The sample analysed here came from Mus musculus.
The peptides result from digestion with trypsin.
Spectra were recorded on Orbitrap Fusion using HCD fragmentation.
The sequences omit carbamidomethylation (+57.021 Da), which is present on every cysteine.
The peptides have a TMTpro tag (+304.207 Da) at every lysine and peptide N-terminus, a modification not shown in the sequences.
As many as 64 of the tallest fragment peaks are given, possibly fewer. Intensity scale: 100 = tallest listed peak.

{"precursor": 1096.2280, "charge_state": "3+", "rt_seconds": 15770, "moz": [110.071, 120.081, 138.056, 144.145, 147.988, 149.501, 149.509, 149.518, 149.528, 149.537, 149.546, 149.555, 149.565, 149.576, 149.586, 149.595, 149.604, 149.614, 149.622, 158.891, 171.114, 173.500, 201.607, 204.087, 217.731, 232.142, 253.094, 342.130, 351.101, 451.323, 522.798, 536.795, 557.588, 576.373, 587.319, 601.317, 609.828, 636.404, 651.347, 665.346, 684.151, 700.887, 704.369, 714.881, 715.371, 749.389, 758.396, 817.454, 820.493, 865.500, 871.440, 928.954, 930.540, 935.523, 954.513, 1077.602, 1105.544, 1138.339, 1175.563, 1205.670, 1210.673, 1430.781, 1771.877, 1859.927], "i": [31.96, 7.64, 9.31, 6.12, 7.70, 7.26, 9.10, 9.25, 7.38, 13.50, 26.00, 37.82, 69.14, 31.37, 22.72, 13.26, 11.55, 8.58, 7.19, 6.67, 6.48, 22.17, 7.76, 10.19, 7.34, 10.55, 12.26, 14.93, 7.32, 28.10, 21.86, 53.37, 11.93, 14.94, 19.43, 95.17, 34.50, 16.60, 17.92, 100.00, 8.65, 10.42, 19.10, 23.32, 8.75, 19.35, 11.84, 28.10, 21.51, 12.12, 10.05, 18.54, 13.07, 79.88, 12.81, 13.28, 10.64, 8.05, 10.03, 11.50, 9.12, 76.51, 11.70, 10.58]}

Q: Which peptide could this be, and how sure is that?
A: GLTMLDHEQVSPEDPGAQFLIQTGSVGR [99%]

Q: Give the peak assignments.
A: 665.346 b9^2+ | 601.317 b8^2+ | 935.523 b6 | 1430.781 y14 | 536.795 b7^2+ | 110.071 immonium H | 817.454 y8 | 714.881 b10^2+ | 820.493 b5 | 749.389 b11-H2O^2+ | 704.369 y7 | 928.954 b14^2+ | 576.373 b3 | 342.130 internal PED | 1077.602 y10 | 930.540 y9 | 253.094 internal DH | 758.396 b11^2+ | 1205.670 y11 | 1105.544 b18^2+ | 232.142 y2 | 871.440 b13^2+ | 120.081 immonium F

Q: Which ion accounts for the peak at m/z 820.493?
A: It is b5 at m/z 820.493: the first 5 residues (GLTML), charge 1+.

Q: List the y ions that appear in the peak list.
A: y2, y7, y8, y9, y10, y11 and y14.